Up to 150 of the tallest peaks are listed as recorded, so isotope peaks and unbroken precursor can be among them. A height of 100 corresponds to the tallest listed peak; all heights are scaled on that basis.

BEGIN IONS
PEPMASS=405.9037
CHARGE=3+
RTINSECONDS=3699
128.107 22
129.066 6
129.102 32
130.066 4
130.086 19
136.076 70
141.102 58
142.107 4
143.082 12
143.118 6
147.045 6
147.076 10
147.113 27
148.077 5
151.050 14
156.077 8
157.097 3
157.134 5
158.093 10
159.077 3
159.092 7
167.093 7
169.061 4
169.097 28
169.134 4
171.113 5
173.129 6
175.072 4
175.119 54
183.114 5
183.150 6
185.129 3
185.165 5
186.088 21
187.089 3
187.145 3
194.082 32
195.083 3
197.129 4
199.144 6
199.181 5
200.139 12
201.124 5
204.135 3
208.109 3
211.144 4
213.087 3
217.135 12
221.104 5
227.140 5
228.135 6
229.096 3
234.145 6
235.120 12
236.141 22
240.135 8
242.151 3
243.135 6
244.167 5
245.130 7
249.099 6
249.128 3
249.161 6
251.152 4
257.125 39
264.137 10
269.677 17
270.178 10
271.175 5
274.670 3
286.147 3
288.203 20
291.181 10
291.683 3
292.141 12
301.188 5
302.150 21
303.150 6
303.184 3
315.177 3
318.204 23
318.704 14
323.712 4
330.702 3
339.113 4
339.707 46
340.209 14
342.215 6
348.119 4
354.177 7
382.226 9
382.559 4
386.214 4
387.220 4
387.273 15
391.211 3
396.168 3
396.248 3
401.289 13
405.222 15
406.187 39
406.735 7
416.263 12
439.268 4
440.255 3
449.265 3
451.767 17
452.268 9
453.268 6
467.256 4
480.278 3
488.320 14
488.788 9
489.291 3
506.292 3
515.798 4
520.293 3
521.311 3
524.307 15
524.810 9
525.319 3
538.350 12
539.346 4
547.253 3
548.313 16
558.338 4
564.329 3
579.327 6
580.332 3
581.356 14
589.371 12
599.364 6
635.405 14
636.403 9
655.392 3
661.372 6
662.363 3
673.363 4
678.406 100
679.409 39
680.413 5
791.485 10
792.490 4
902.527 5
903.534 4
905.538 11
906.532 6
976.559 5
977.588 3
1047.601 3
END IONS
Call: APAANLPH(cam)VLR, 90%
Explained intensity: 39%
Cleavages seen: 10 of 10
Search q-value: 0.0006
Protein's organism: Bombyx mori
Peak labels: a2 141.102 | a2 13C 142.107 | y1-NH3 158.093 | b2 169.097 | y1 175.119 | b3 240.135 | internal-AAN 257.125 | y2-NH3 271.175 | y2 288.203 | y4 2+ 291.181 | y4 2+ 13C 291.683 | y5 2+ 339.707 | y5 2+ 13C 340.209 | internal-PAAN 354.177 | y10 3+ 382.226 | y10 3+ 13C 382.559 | y3 387.273 | internal-PH(cam)V 391.211 | y6 2+ 396.248 | internal-LPH(cam) 405.222 | y8-NH3 2+ 480.278 | y8 2+ 488.788 | y8 2+ 13C 489.291 | y9-NH3 2+ 515.798 | b6-H2O 520.293 | y9 2+ 524.307 | y9 2+ 13C 524.810 | y4-NH3 564.329 | y4 581.356 | y5-NH3 661.372 | y5 678.406 | y5 13C 679.409 | y5 13C2 680.413 | y6 791.485 | y6 13C 792.490 | y7 905.538 | y9 1047.601

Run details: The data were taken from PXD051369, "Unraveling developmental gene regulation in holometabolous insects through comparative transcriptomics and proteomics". Origin (species): Bombyx mori. Sample details: material: whole animal; time: egg, freshly laid (white); stage: egg. Digestion of the proteins employed trypsin. Mass spectrometer Orbitrap Exploris 480, fragmentation HCD.